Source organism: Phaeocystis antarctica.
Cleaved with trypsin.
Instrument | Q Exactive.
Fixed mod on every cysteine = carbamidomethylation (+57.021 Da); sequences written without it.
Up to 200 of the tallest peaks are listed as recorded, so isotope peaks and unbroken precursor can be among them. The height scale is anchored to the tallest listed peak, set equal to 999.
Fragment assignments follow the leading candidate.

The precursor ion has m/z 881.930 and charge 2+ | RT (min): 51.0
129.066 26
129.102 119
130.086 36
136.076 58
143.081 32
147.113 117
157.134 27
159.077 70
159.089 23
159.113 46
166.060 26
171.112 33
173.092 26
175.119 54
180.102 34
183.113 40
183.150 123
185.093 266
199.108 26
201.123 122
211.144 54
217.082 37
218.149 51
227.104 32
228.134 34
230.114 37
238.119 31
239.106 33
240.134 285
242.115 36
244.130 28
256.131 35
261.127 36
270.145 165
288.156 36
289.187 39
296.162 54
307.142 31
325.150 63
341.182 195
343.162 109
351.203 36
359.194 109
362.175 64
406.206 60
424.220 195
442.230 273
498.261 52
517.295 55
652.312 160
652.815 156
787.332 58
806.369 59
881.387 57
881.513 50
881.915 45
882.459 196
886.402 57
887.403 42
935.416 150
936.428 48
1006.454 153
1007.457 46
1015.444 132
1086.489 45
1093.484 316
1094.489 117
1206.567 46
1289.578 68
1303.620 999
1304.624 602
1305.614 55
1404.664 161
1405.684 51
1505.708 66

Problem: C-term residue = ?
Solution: Lysine, i.e. K.

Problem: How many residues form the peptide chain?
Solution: Peptide length = 17 residues.

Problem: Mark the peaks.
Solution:
* 129.102 = y1-H2O
* 130.086 = y1-NH3
* 143.081 = AA internal
* 147.113 = y1
* 159.077 = b2
* 171.112 = TP-CO internal
* 183.150 = PL-CO internal
* 199.108 = TP internal
* 201.123 = y2-NH3
* 211.144 = PL internal
* 218.149 = y2
* 240.134 = b3-H2O
* 270.145 = SVT-H2O internal
* 288.156 = SVT internal
* 289.187 = y3
* 341.182 = b4-H2O
* 359.194 = b4
* 442.230 = b5-H2O
* 517.295 = y5
* 652.312 = y12^2
* 652.815 = y12^2+i
* 806.369 = y7
* 935.416 = y8
* 936.428 = y8+i
* 1006.454 = y9
* 1007.457 = y9+i
* 1093.484 = y10
* 1094.489 = y10+i
* 1206.567 = y11
* 1303.620 = y12
* 1304.624 = y12+i
* 1404.664 = y13
* 1505.708 = y14

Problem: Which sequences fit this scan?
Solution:
* ASVTTPLSAECEVEAAK: firm

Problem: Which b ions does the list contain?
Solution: b2 and b4.

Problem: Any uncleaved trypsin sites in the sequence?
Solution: Zero.